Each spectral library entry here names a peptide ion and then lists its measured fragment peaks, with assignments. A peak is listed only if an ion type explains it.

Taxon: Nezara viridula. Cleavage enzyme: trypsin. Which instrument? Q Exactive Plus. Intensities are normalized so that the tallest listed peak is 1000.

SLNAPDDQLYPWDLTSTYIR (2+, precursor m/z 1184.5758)
#1 175.118|26 "y1"
#2 201.123|35 "b2"
#3 315.164|117 "b3"
#4 328.112|81 "internal-PDD"
#5 358.208|25 "a4"
#6 386.203|116 "b4"
#7 451.266|25 "y3"
#8 456.172|120 "internal-PDDQ"
#9 569.254|63 "internal-PDDQL"
#10 639.343|70 "y5"
#11 732.316|76 "internal-PDDQLY"
#12 740.395|67 "y6"
#13 853.475|95 "y7"
#14 954.454|65 "b9"
#15 968.499|59 "y8"
#16 991.976|57 "y16²⁺"
#17 1100.492|31 "b10-NH3"
#18 1117.514|62 "b10"
#19 1154.580|29 "y9"
#20 1251.637|1000 "y10"
#21 1414.698|358 "y11"
#22 1527.784|72 "y12"
#23 1528.785|83 "y12+i"
#24 1655.838|60 "y13"
#25 1982.963|237 "y16"
Confidence: firm, 99%

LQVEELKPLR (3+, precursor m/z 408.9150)
#1 86.097|1000 "imm. L/I"
#2 102.055|88 "imm. E"
#3 175.119|132 "y1"
#4 200.139|77 "internal-QV-CO"
#5 201.123|99 "internal-VE-CO"
#6 211.107|35 "internal-VE-H2O"
#7 225.123|77 "b2-NH3"
#8 228.133|32 "internal-QV"
#9 229.118|110 "internal-VE"
#10 241.081|26 "internal-EE-H2O"
#11 242.149|131 "b2"
#12 242.185|51 "internal-LK"
#13 259.092|75 "internal-EE"
#14 313.720|38 "y5²⁺"
#15 340.149|56 "internal-VEE-H2O"
#16 358.160|67 "internal-VEE"
#17 368.229|22 "y3-NH3"
#18 369.237|97 "y6-H2O²⁺"
#19 378.242|54 "y6²⁺"
#20 385.255|461 "y3"
#21 433.757|103 "y7-H2O²⁺"
#22 442.763|141 "y7²⁺"
#23 492.297|345 "y8²⁺"
#24 513.349|160 "y4"
#25 547.322|185 "y9-H2O²⁺"
#26 547.814|500 "y9-NH3²⁺"
#27 556.326|71 "y9²⁺"
#28 626.432|136 "y5"
#29 755.475|145 "y6"
#30 884.518|147 "y7"
Confidence: firm, 99%